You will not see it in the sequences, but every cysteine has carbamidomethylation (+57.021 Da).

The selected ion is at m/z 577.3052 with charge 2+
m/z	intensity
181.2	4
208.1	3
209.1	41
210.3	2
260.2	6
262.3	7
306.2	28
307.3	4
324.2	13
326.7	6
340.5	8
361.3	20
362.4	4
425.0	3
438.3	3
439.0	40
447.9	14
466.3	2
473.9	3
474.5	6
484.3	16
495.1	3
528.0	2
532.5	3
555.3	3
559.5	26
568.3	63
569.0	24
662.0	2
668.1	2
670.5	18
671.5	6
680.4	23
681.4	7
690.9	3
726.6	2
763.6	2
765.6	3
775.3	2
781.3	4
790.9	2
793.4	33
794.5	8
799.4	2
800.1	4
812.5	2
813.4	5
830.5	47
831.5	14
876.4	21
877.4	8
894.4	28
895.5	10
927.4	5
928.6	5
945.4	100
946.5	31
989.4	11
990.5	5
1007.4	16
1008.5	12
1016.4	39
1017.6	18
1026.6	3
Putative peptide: HADCPVITIK [near certain, 99%]
Calculated mass: 1152.5961 Da; Error: -0.2 ppm; Intensity explained: 77%; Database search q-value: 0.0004; Protein: Os02g0707900 protein (49D11.15, Q8S3R7); Protein positions: 155-164; Taxon: Oryza sativa; Measured neutral mass: 1152.596 Da; Stretches of unproven order: P5-V6
Assigned peaks:
181.2  a2
209.1  b2
260.2  y2
306.2  b3-H2O
324.2  b3
361.3  y3
362.4  y3 13C
447.9  b8++
484.3  b4
568.3  parent-H2O++
670.5  y6
671.5  y6 13C
680.4  b6
681.4  b6 13C
775.3  b7-H2O
793.4  b7
794.5  b7 13C
812.5  y7-H2O
813.4  y7-NH3
830.5  y7
831.5  y7 13C
876.4  b8-H2O
877.4  b8-H2O 13C
894.4  b8
895.5  b8 13C
927.4  y8-H2O
945.4  y8
946.5  y8 13C
1007.4  b9
1008.5  b9 13C
1016.4  y9
1017.6  y9 13C

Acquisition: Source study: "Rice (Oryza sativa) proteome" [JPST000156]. Organism of origin: Oryza sativa. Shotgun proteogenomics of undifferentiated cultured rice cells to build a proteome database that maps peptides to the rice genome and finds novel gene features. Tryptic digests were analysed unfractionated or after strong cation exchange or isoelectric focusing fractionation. Sample conditions: material: undifferentiated cultured cells; extract: tryptic digest. Protease used: trypsin. Analysis was carried out on LTQ Orbitrap. Fragment m/z values are accurate only to about 0.5.